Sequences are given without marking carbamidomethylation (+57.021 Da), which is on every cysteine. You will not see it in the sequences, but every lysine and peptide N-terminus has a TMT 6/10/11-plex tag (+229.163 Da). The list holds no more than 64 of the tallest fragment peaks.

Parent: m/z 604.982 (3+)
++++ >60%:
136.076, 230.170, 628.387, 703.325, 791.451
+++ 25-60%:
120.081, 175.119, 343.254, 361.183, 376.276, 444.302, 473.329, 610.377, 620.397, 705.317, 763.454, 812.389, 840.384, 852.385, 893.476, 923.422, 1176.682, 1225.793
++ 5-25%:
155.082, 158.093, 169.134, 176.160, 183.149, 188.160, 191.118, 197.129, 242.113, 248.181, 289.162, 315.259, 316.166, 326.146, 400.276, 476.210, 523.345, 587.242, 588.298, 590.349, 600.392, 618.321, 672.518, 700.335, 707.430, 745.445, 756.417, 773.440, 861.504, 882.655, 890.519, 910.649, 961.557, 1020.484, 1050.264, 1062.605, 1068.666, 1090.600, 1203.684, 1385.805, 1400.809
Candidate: ITPSYVAFTQDGER (almost certain)
Modified residues: only the fixed ones
Elemental formula: C78[13C]4H126N19[15N]O26
Theoretical neutral mass: 1811.9257 Da
Matched intensity: 54%
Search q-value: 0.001
Precursor neutral mass: 1811.924 Da
Residues whose order the peaks leave open: P3-S4, T9-Q10, G12-E13
Ions assigned: 120.081 (immonium F), 136.076 (immonium Y), 158.093 (y1-NH3+), 175.119 (y1+), 230.170 (whole tag), 315.259 (a1+), 343.254 (b1+), 361.183 (y3+), 444.302 (b2+), 476.210 (y4+), 523.345 (b3-H2O+), 587.242 (y5-NH3+), 600.392 (a4+), 610.377 (b4-H2O+), 628.387 (b4+), 705.317 (y6+), 763.454 (a5+), 773.440 (b5-H2O+), 791.451 (b5+), 852.385 (y7+), 890.519 (b6+), 923.422 (y8+), 961.557 (b7+)

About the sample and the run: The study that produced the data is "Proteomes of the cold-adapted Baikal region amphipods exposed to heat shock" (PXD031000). Proteolysis: trypsin. Spectrometer: Q Exactive. The peak lists were processed by MaxQuant, which moves fragments of known charge to their 1+ m/z.